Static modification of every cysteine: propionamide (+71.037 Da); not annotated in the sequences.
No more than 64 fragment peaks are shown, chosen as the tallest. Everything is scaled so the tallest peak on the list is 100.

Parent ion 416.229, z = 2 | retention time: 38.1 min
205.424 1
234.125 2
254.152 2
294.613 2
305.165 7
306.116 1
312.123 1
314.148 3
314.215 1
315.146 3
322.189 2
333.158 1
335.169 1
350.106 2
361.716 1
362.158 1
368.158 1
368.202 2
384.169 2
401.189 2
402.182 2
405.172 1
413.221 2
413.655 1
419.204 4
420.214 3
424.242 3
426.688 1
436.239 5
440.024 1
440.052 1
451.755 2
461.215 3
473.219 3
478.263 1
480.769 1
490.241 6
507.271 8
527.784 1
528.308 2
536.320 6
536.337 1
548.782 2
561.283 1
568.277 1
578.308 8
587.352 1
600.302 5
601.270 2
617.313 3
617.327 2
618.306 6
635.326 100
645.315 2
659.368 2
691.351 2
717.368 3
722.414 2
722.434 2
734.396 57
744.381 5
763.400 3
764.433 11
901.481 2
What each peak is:
y2+ +FR: 322.189
y3+ +N: 436.239
y4+ +A: 507.271
y5+ +A: 578.308
y6+ +G: 635.326
y7+ +V: 734.396
b3+ +PVG: 254.152
y2-NH3+: 305.165
y3-NH3+: 419.204
y4-NH3+: 490.241
y5-NH3+: 561.283
y6-NH3+: 618.306
y7-NH3+: 717.368
internal GAAN: 314.148
internal ANF: 333.158
Rank 1: PVGAANFR - firm, 99%
Elemental formula: C37H58N12O10
Calculated monoisotopic mass: 830.4399 Da
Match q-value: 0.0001
Protein match: Alpha-enolase (ENO1, P06733)
Position in protein: 172-179
Protein's organism: Homo sapiens
Residues whose order the peaks leave open: F7-R8

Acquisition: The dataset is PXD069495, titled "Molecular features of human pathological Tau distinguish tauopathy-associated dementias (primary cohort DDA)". The sample originates from Homo sapiens. The sample: material: cerebral cortex; clinical group: Alzheimer disease; extract: sarkosyl-insoluble fraction. Proteolytic enzyme: trypsin. Tandem mass spectra were obtained on timsTOF Pro.